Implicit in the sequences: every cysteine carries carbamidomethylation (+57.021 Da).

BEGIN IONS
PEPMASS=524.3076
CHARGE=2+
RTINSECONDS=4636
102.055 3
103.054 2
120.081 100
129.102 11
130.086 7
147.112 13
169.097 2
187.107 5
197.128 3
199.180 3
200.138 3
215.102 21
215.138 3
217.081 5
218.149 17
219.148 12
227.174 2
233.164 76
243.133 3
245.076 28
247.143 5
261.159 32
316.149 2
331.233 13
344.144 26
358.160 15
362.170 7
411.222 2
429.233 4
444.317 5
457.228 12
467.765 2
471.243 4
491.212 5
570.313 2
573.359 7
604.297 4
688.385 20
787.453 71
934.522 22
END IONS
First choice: IFVDEIIAK [99%]
Mods: none
Monoisotopic mass: 1046.6012 Da
Share of listed intensity explained: 97%
Bond coverage: 8 of 8
Observed mass: 1046.601 Da
Residues whose order the peaks leave open: none
Ions assigned: imm. E = 102.055; imm. F = 120.081; y1-H2O = 129.102; y1-NH3 = 130.086; y1 = 147.112; int(VD-CO) = 187.107; int(II-CO) = 199.180; y2-H2O = 200.138; int(VD) = 215.102; int(EI-CO) = 215.138; int(DE-CO) = 217.081; y2 = 218.149; int(FV-CO) = 219.148; int(II) = 227.174; a2 = 233.164; int(EI) = 243.133; int(DE) = 245.076; int(FV) = 247.143; b2 = 261.159; y3 = 331.233; int(VDE) = 344.144; int(DEI) = 358.160; int(FVD) = 362.170; y4 = 444.317; int(VDEI) = 457.228; y8++ = 467.765; int(DEII) = 471.243; int(FVDE) = 491.212; y5 = 573.359; b5 = 604.297; y6 = 688.385; y7 = 787.453; y8 = 934.522

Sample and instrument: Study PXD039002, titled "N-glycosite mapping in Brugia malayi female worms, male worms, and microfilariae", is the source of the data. Sampled organism(s): Brugia malayi. Sample conditions: material: whole worms; time: adult female; treatment: PNGase F deglycosylation in 18O water; extract: total tryptic peptides (no enrichment). Proteins were proteolysed with trypsin. The instrument in this experiment was Q Exactive; ions were fragmented by HCD.